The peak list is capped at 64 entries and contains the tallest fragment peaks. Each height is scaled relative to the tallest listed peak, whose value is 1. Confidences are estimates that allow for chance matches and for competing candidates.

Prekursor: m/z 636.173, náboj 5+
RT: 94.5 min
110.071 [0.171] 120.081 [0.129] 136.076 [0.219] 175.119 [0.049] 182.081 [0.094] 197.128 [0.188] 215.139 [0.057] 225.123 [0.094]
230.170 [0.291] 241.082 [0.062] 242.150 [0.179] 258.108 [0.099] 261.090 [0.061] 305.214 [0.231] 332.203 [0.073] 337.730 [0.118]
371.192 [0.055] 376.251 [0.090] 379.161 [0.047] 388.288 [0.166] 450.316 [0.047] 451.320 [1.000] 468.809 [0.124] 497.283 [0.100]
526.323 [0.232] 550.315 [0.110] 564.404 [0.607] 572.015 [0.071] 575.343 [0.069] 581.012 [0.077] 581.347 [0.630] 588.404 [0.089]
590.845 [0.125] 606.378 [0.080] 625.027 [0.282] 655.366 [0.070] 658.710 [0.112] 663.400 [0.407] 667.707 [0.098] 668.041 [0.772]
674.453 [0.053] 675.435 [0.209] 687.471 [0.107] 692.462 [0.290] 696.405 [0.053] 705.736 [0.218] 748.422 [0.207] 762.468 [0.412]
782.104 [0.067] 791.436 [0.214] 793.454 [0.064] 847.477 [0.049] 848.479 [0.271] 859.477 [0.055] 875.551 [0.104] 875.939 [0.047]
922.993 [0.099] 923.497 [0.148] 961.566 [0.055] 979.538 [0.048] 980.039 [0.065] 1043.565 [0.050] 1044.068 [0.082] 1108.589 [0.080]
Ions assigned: 242.150 int. IQ, 258.108 int. QE, 261.090 int. ME, 305.214 whole tag, 371.192 int. EIQ, 376.251 b(1), 451.320 y(1), 468.809 b(3)^2, 526.323 b(4)^2, 564.404 y(2), 581.347 b(7)^3, 590.845 b(5)^2, 625.027 b(8)^3, 655.366 b(6)^2, 668.041 b(9)^3, 674.453 y(3)-H2O, 675.435 y(3)-NH3, 692.462 y(3), 705.736 b(10)^3, 748.422 b(11)^3, 791.436 b(12)^3
Suggested sequence: [TMTpro]-AQK[TMTpro]DEEK[TMTpro]MEIQEIQLK[TMTpro] - near certain, 99%
Modifications: a TMTpro tag on the N-terminus, a TMTpro tag on K3, a TMTpro tag on K7 and a TMTpro tag on K16
Molecular formula: C115[13C]28H242N26[15N]8O42S
Calculated mass: 3175.8269 Da
Intensity explained: 54%
Backbone bonds with an ion: 14 of 15
Protein match: Tropomyosin alpha-1 chain (TPM1, P09493)
Residues: 134-149
Protein's organism: Homo sapiens
Neutral mass: 3175.829 Da

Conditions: Organism of origin: Homo sapiens. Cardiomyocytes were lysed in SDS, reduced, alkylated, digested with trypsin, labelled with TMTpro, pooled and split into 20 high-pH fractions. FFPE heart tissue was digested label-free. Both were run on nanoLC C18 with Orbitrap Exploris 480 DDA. The protease used was trypsin. Run on Orbitrap Exploris 480, fragmented with HCD.